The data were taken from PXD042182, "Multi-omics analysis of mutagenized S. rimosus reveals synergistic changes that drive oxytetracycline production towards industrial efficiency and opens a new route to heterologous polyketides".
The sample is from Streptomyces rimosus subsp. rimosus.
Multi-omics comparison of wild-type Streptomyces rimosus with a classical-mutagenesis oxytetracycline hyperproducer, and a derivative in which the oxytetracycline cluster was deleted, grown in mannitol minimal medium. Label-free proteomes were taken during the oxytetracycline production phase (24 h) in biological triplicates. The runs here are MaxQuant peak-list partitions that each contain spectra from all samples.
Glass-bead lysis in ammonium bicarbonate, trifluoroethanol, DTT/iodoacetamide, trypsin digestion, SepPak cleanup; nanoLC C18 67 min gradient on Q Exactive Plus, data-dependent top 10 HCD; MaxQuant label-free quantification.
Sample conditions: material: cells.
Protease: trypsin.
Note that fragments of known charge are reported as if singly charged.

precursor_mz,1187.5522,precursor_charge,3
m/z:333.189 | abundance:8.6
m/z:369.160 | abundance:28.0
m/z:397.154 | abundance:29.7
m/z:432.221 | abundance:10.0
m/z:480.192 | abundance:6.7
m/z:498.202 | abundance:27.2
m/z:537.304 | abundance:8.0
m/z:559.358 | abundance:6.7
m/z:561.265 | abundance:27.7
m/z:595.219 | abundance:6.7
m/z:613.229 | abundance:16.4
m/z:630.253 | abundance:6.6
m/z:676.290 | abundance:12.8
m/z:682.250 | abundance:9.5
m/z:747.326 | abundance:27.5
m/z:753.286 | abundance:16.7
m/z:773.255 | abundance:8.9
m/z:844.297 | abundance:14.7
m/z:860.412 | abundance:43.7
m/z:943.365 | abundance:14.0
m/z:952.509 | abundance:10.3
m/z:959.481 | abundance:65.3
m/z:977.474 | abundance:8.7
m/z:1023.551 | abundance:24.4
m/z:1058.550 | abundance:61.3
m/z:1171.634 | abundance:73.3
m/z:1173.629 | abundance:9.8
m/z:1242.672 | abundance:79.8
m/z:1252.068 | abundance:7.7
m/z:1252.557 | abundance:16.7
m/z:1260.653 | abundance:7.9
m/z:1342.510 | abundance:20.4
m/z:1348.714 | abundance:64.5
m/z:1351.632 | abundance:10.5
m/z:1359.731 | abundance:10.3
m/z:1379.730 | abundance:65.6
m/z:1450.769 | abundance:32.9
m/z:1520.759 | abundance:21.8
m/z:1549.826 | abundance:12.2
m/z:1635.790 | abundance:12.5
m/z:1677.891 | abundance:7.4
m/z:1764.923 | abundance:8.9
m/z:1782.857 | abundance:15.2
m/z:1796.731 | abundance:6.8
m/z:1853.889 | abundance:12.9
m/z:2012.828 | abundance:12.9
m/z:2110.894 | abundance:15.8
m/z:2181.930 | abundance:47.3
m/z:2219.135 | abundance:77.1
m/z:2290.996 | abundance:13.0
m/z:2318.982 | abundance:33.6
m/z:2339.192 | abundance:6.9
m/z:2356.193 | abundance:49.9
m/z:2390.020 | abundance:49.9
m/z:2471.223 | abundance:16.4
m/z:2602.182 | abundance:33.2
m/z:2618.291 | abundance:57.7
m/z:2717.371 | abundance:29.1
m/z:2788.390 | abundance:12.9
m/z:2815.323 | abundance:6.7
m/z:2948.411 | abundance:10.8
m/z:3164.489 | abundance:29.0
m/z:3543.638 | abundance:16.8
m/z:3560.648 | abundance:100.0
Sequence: C(+39.99)PGVTDC(+57.02)AVFDHPDELSGAVAHALVVLADEAADR (prob. 0.70)
Peak assignments: 3560.648 prec; 1242.672 y12; 2219.135 y22; 1171.634 y11; 1379.730 y13; 959.481 y9; 1058.550 y10; 2618.291 y25; 2390.020 b23; 2356.193 y23; 2181.930 b21; 860.412 y8; 2318.982 b22; 2602.182 b25; 1450.769 y14; 397.154 b4; 2717.371 y26; 3164.489 y30; 369.160 a4; 561.265 y5; 747.326 y7; 498.202 b5; 1342.510 b12; 613.229 b6; 2471.223 y24; 2110.894 b20; 844.297 b8; 943.365 b9; 2290.996 a22; 2788.390 y27; 676.290 y6; 1549.826 y15; 2948.411 y28; 432.221 y4; 1764.923 y18; 773.255 b7; 1677.891 y17; 1796.731 b16; 480.192 b5-H2O; 595.219 b6-H2O; 630.253 int. PGVTDC(+57.02)